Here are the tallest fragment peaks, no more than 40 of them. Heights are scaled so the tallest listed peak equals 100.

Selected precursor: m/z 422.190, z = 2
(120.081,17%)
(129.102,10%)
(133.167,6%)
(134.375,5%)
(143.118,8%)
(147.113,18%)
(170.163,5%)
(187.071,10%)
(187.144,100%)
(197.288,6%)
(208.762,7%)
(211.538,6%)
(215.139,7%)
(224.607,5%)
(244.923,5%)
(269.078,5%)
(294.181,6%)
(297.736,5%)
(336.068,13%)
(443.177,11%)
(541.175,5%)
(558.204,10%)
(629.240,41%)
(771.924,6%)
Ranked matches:
1. TLADC[+45.9877]FK, 98%
Mods: methylthio (MMTS) blocking on C5
Molecular formula: C36H58N8O11S2
Monoisotopic mass: 842.3666 Da
Share of listed intensity explained: 78%
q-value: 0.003
Neutral mass: 842.365 Da
Peak identities: 147.113 = y1; 294.181 = y2; 443.177 = y3; 558.204 = y4; 629.240 = y5; 215.139 = b2; 129.102 = y1-H2O; 541.175 = y4-NH3; 187.144 = a2; 187.071 = internal-AD; 336.068 = internal-ADC[+45.9877]; 120.081 = immonium F

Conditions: Sampled organism(s): Marchantia polymorpha. Enzymatic digestion was performed using trypsin. Mass spectrometer Orbitrap Exploris 480, fragmentation HCD.